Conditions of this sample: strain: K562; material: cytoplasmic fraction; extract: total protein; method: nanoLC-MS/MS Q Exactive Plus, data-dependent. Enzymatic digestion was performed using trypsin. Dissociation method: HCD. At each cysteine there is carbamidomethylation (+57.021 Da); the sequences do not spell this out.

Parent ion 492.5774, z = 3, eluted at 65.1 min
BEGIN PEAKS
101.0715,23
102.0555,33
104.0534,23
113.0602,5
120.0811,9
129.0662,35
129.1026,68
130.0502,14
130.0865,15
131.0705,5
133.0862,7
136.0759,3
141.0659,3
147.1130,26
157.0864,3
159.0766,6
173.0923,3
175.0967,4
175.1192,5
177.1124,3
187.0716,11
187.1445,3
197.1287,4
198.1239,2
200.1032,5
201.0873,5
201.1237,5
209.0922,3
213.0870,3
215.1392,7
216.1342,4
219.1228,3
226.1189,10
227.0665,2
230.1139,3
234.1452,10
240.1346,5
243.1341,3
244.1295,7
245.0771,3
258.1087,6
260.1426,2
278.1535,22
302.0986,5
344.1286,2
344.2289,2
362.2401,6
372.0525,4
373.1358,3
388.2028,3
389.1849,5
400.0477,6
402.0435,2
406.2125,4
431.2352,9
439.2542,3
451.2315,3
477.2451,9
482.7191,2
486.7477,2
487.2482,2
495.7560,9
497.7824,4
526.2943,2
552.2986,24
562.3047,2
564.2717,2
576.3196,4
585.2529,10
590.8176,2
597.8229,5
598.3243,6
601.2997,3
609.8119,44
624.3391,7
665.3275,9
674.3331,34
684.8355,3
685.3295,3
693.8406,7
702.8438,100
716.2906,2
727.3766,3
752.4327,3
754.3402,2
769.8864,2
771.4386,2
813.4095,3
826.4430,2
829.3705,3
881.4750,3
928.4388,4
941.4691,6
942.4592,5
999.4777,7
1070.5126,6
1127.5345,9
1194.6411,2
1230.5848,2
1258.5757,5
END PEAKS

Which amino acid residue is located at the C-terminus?
Lysine, symbol K.

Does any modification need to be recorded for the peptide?
Modifications to report: none.

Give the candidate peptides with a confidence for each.
1) AGEDLEREVAQMK (confidence 99%)

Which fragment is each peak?
702.8438 (y12++), 129.1026 (y1-H2O), 609.8119 (y10++), 129.0662 (b2), 674.3331 (y11++), 102.0555 (Imm-E), 147.1130 (y1), 552.2986 (y9++), 104.0534 (Imm-M), 101.0715 (a2), 278.1535 (y2), 130.0865 (y1-NH3), 187.0716 (int GE), 495.7560 (y8++), 477.2451 (y4), 665.3275 (y11-H2O++), 431.2352 (y7++), 215.1392 (int LE-CO), 693.8406 (y12-H2O++), 999.4777 (b9), 1070.5126 (b10), 258.1087 (b3), 159.0766 (int GE-CO), 302.0986 (int GED), 389.1849 (y3-NH3), 200.1032 (int AQ), 406.2125 (y3), 576.3196 (y5), 243.1341 (int LE), 388.2028 (y3-H2O), 245.0771 (int ED), 601.2997 (y10-NH3++), 230.1139 (a3), 373.1358 (b4), 227.0665 (int ED-H2O), 260.1426 (y2-H2O), 487.2482 (y8-NH3++), 486.7477 (y8-H2O++), 754.3402 (b7-NH3)

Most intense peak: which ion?
m/z: 702.8438 | Ion: y12++ | Description: the last 12 residues (GEDLEREVAQMK), charge 2+